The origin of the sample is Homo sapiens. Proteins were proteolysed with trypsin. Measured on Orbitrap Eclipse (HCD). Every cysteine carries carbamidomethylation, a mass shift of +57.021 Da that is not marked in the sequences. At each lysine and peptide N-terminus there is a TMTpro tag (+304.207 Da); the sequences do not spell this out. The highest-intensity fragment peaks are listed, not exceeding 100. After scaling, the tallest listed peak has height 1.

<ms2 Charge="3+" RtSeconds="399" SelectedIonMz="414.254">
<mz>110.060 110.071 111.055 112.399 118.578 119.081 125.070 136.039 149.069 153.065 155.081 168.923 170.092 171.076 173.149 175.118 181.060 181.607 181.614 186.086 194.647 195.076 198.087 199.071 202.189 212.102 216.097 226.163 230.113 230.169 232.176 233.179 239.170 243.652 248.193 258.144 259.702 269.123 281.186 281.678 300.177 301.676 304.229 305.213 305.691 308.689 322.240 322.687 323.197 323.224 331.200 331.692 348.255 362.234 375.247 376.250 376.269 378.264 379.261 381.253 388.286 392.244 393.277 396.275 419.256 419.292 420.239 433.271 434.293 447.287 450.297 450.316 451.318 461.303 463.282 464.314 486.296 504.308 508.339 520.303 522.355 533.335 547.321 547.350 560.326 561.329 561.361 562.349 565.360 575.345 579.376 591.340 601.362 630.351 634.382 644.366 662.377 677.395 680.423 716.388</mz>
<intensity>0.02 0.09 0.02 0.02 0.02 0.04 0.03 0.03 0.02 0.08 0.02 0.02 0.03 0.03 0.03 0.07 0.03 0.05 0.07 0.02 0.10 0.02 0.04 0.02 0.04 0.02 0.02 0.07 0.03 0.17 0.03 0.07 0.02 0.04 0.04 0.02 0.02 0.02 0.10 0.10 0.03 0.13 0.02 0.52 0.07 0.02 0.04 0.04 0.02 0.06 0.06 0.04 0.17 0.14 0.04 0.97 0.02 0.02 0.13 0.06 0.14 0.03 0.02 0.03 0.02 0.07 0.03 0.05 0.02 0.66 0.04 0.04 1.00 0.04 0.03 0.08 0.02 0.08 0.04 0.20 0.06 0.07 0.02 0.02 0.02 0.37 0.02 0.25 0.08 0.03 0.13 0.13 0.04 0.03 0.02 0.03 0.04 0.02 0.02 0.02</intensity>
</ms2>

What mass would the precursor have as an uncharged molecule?
The neutral mass is 1239.740 Da, from (m/z − 1.00728) × 3.

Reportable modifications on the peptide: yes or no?
No, there is none to report.

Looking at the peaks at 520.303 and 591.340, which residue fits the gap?
Observed difference: 71.037. Matching residue: alanine (A). Residue mass: 71.037.

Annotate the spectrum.
451.318 is y1, 226.163 is y1++, 579.376 is y2, 392.244 is b1, 463.282 is b2, 520.303 is b3, 591.340 is b4, 662.377 is b5, 434.293 is y1-NH3, 562.349 is y2-NH3, 281.678 is y2-NH3++, 644.366 is b5-H2O, 634.382 is a5, 305.213 is tag ion

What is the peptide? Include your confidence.
  SAGAAQK, probability 95%

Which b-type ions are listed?
b1, b2, b3, b4 and b5.

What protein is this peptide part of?
ATPase family AAA domain-containing protein 2 (ATAD2, Q6PL18), residues 41 to 47.

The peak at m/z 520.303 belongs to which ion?
That peak, m/z 520.303, is b3: the first 3 residues (SAG), charge 1+.

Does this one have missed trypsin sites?
No site was missed.